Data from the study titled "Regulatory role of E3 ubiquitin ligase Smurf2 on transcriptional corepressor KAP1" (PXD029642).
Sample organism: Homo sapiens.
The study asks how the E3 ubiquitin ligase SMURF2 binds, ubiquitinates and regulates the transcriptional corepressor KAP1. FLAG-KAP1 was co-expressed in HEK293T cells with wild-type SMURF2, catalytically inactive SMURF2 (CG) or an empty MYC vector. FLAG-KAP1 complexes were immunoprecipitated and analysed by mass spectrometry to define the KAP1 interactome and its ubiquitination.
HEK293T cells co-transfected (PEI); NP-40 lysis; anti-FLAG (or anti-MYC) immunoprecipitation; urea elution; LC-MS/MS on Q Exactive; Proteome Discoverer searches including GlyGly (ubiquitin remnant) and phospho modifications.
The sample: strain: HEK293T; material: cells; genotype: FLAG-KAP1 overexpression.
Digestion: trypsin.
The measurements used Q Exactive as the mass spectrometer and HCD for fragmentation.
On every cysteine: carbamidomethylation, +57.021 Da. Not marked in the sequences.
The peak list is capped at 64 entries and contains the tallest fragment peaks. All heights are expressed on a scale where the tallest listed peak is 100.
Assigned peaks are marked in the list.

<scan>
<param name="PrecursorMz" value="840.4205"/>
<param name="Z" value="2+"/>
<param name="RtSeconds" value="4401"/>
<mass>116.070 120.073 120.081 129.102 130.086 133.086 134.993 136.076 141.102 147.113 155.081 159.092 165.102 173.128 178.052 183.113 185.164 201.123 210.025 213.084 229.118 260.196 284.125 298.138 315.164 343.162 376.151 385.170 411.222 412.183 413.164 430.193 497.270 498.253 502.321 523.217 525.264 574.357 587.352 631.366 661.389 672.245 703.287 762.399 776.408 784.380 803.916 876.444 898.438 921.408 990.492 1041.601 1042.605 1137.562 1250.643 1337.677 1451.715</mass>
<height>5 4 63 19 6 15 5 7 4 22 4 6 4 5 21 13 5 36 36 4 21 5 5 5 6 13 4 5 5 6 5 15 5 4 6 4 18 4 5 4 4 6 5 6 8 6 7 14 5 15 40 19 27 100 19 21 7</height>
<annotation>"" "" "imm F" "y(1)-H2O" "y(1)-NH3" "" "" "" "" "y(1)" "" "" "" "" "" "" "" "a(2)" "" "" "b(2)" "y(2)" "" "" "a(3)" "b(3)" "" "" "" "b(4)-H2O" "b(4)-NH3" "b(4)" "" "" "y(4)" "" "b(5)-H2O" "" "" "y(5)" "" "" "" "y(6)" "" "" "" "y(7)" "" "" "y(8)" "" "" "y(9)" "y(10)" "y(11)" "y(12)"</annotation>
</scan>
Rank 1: N(+0.98)LNSLFNNMEELIK [near certain, 98%]
Formula: C73H118N18O25S | Explained intensity: 61% | Cleavages seen: 11 of 13 | From protein: Kinesin-like protein KIF11 (KIF11, P52732) | Species: Homo sapiens | Precursor neutral mass: 1678.826 Da | Order taken from the database: N1-L2, E11-L12